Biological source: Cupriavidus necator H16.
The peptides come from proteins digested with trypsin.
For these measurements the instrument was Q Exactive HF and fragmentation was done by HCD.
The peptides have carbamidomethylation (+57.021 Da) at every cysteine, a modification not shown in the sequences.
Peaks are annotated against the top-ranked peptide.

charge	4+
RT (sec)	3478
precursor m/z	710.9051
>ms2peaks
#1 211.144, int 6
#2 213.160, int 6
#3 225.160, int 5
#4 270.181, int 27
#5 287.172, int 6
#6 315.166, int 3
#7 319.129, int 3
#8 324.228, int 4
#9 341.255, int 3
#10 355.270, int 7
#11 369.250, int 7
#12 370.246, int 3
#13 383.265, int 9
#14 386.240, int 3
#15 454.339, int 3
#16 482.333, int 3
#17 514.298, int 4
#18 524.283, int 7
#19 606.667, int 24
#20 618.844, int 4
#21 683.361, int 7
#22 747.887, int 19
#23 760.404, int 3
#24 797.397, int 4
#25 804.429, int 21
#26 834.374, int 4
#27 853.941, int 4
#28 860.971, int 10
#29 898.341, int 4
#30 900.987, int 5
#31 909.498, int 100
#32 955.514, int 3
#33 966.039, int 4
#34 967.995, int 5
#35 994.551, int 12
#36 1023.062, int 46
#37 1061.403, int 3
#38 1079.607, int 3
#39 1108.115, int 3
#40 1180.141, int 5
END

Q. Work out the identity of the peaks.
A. 909.498 is y16++, 1023.062 is y19++, 270.181 is b3, 606.667 is y16+++, 804.429 is y14++, 747.887 is y13++, 994.551 is y18++, 860.971 is y15++, 383.265 is b4, 369.250 is int. GVLV, 683.361 is y12++, 355.270 is a4, 211.144 is int. LP, 213.160 is int. VL, 900.987 is y16-NH3++, 1180.141 is y23++, 618.844 is y11++, 966.039 is y17++, 324.228 is int. LPL, 315.166 is int. GSGI, 482.333 is b5, 1079.607 is y20++, 1108.115 is y21++, 454.339 is a5

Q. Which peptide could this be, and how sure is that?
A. IGVLVGSGIGGLPLIEETHAVLTERGPR (99%)

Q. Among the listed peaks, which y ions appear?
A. y11, y12, y13, y14, y15, y16, y17, y18, y19, y20, y21 and y23.